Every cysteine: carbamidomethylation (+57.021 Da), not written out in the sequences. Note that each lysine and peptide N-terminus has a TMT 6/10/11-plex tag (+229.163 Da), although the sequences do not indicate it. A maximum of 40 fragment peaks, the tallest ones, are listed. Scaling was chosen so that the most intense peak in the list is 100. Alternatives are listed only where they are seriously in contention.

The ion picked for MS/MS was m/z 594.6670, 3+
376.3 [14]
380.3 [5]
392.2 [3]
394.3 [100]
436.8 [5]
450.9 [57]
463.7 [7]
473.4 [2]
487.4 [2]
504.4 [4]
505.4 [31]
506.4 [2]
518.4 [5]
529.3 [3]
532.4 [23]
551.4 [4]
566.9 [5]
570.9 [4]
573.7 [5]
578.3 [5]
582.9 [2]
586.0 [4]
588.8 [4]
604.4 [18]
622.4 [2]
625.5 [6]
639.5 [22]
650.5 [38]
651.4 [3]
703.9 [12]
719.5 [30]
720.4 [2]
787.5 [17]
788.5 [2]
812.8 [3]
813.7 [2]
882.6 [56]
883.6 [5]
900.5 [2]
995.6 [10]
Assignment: TGYVHIYDVEK
How sure: secure
Chemical formula: C77[13C]8H130N16[15N]2O23
Monoisotopic mass: 1780.9765 Da
Intensity explained: 86%
Cleavages seen: 8 of 10
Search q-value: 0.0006
Taxon: Homo sapiens
Neutral mass: 1780.979 Da
Fragment matches: {"y1": 376.3, "b5^2": 394.3, "b6^2": 450.9, "y2": 505.4, "y2 iso1": 506.4, "b7^2": 532.4, "b3": 551.4, "y7^2": 566.9, "y3": 604.4, "b9^2": 639.5, "b4": 650.5, "b4 iso1": 651.4, "b10^2": 703.9, "y4": 719.5, "y4 iso1": 720.4, "b5": 787.5, "b5 iso1": 788.5, "y5": 882.6, "y5 iso1": 883.6, "b6": 900.5, "y6": 995.6}

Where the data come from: Material from Homo sapiens was analysed. Digest: trypsin. The measurements used Orbitrap Fusion Lumos as the mass spectrometer and CID for fragmentation. MS2 resolution: low (0.5 m/z tolerance).